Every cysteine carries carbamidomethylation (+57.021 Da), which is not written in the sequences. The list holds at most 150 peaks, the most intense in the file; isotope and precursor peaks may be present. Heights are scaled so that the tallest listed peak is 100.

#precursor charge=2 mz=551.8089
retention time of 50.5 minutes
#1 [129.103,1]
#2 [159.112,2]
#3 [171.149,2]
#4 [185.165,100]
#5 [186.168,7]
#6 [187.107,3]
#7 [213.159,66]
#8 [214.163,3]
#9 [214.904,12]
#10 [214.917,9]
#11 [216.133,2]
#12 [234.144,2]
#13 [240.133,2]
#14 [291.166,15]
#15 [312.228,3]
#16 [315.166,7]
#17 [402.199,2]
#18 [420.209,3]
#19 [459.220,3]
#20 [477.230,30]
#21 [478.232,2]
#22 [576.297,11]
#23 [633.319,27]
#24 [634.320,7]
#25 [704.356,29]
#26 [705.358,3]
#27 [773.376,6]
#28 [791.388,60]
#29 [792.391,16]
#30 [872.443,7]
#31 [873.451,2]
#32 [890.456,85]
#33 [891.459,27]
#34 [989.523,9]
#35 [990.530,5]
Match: IVVSAGVGEGSK
Reliability: very strong, 99%
Modifications: none; Elemental formula: C47H83N13O17; Theoretical neutral mass: 1101.6030 Da; Error: +0.2 ppm; Bonds covered: 10 of 11; Protein: Large ribosomal subunit protein uL5 (rplE, B9L6M1); Residues: 34-45; Precursor neutral mass: 1101.603 Da; Order not fixed by the main ion series: S11-K12
Identified fragments: 234.14 [y2] | 291.17 [y3] | 420.21 [y4] | 477.23 [y5] | 576.30 [y6] | 633.32 [y7] | 704.36 [y8] | 791.39 [y9] | 890.46 [y10] | 989.52 [y11] | 213.16 [b2] | 312.23 [b3] | 129.10 [y1-H2O] | 216.13 [y2-H2O] | 402.20 [y4-H2O] | 459.22 [y5-H2O] | 773.38 [y9-H2O] | 872.44 [y10-H2O] | 185.17 [a2] | 159.11 [internal VS-CO] | 187.11 [internal VS] | 315.17 [internal VSAG] | 186.17 [a2 isotope] | 214.16 [b2 isotope] | 478.23 [y5 isotope] | 634.32 [y7 isotope] | 705.36 [y8 isotope] | 792.39 [y9 isotope] | 873.45 [y10-H2O isotope] | 891.46 [y10 isotope] | 990.53 [y11 isotope]

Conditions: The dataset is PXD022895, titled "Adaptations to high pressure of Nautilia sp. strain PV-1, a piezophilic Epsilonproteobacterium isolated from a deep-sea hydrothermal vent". The sample derives from Nautilia sp. PV-1. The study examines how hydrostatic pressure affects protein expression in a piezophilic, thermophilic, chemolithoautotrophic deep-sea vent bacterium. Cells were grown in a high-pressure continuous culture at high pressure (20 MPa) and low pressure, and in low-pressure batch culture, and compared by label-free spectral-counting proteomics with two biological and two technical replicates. Conditions of this sample: strain: PV-1; material: cells; genome: NZ_CP026530. For digestion, trypsin was used. The experiment used Q Exactive HF as its mass spectrometer.